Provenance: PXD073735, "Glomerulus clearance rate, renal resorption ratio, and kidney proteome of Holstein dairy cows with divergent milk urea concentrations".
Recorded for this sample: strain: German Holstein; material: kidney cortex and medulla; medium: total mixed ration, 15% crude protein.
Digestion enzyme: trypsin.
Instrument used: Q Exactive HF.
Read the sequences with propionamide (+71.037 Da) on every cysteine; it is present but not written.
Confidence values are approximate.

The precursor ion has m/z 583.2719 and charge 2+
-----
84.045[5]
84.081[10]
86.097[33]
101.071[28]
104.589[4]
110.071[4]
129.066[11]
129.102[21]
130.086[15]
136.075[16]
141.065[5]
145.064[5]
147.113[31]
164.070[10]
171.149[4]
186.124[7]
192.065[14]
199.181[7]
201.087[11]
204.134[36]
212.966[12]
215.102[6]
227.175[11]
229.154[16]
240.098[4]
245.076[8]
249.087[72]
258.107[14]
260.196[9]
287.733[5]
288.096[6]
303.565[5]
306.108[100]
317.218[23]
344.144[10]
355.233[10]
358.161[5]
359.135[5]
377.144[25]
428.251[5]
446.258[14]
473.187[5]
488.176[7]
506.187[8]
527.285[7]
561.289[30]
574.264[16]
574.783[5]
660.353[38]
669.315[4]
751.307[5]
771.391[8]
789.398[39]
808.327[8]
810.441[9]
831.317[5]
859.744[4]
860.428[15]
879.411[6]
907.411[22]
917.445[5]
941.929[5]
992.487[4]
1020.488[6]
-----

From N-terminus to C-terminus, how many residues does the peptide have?
Number of residues: 11.

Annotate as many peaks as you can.
imm E-H2O (84.05), imm K-NH3 (84.08), imm L/I (86.10), internal GA-CO (101.07), internal GA (129.07), y1-H2O (129.10), y1-NH3 (130.09), imm Y (136.08), y1 (147.11), a1 (164.07), y2-H2O (186.12), b1 (192.07), internal AE (201.09), y2 (204.13), internal VD (215.10), internal GAE-H2O (240.10), internal DE (245.08), b2 (249.09), internal GAE (258.11), b3-H2O (288.10), b3 (306.11), y3 (317.22), internal EVD (344.14), internal DEL (358.16), b4-H2O (359.14), b4 (377.14), y4-H2O (428.25), y4 (446.26), internal EVDE (473.19), b5-H2O (488.18), b5 (506.19), y5 (561.29), precursor-H2O^2 (574.26), y6 (660.35), y7-H2O (771.39), y7 (789.40), b8-H2O (831.32), y8 (860.43), y9 (917.45)

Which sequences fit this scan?
1) (+27.99)-YGGAEVDELGK (90%)

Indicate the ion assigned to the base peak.
The ion b3 gives the peak at m/z 306.108; it corresponds to the first 3 residues (YGG), charge 1+.

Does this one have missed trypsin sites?
No site was missed.

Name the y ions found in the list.
y1, y2, y3, y4, y5, y6, y7, y8 and y9.